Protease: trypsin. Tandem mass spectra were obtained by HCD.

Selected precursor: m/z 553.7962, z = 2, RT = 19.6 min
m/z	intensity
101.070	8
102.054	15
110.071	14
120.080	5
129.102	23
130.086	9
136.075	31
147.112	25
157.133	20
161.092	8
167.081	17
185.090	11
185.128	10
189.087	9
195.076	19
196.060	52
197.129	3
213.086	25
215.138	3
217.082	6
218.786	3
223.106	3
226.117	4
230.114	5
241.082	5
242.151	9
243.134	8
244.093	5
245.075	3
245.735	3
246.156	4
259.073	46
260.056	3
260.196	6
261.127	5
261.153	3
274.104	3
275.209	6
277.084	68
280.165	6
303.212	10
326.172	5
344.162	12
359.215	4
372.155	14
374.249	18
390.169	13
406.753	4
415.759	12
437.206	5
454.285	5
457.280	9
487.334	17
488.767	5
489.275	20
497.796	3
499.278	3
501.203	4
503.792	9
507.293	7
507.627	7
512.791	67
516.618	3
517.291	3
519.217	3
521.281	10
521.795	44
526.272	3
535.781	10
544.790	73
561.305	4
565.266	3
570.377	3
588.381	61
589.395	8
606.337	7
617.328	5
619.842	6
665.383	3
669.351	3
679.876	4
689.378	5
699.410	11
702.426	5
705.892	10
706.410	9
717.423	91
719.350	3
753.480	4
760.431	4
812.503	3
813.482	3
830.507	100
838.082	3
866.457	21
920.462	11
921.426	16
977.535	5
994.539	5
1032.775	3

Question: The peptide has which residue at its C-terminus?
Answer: K, lysine.

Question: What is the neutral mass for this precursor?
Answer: Taking the proton mass 1.00728 off the m/z and then multiplying by 2 gives 1105.578 Da.

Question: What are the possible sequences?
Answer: EM(ox)IETLARK
Match confidence: 0.99

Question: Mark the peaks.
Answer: y_1 147.112; y_2 303.212; y_3 374.249; y_4 487.334; y_5 588.381; y_6 717.423; y_6^2 359.215; y_7 830.507; y_7^2 415.759; y_8 977.535; y_8^2 489.275; b_2 277.084; b_3 390.169; y_1-H2O 129.102; y_1-NH3 130.086; y_6-H2O 699.410; y_7-H2O 812.503; y_7-NH3 813.482; y_7-H2O^2 406.753; b_2-CH4SO 213.086; b_2-H2O 259.073; b_3-CH4SO 326.172; b_3-H2O 372.155; b_4-H2O 501.203; a_1 102.054; p-CH4SO^2 521.795; p-H2O^2 544.790; LA-CO internal 157.133; LA internal 185.128; TL-H2O internal 197.129; TL internal 215.138; IE internal 243.134; M(ox)I internal 261.127

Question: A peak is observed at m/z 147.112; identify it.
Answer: m/z 147.112 is y_1: the last residue (K), charge 1+.

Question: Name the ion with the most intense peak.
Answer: The peak at m/z 830.507 is y_7: the last 7 residues (IETLARK), charge 1+.

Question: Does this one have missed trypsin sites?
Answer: Total missed: 1 (after R8).

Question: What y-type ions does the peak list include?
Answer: y1, y2, y3, y4, y5, y6, y7 and y8.